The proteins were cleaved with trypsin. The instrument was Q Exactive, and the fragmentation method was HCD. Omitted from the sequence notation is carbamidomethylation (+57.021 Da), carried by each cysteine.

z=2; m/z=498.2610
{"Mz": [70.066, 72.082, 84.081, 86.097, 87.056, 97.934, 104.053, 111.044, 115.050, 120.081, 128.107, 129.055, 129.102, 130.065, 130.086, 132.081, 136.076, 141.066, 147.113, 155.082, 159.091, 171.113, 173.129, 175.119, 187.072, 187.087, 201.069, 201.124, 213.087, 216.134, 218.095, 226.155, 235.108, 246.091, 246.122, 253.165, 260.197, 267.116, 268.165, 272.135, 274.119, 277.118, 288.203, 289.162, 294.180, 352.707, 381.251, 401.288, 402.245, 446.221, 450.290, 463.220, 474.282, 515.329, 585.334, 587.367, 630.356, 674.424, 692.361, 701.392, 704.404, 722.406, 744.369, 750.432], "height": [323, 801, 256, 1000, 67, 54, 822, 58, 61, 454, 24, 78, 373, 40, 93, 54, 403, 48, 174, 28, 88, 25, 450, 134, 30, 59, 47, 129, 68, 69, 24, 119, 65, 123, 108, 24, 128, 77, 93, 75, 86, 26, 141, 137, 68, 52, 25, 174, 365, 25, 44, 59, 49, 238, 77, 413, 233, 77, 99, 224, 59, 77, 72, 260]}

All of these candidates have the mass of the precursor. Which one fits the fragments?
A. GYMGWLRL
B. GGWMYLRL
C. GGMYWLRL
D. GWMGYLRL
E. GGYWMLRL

Option: C; peptide: GGMYWLRL.

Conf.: 98%
Marked peaks:
86.097	Imm-L/I
87.056	a2
104.053	Imm-M
115.050	b2
136.076	Imm-Y
159.091	Imm-W
218.095	a3
246.091	b3
288.203	y2
401.288	y3
587.367	y4
750.432	y5
Looks chimeric with: SKFESLVADLINR/3 at m/z 497.95, with y1 175.119, b2 216.134, y2 289.162, y3 402.245, y4 515.329, y5 630.356, b6 692.361, y6 701.392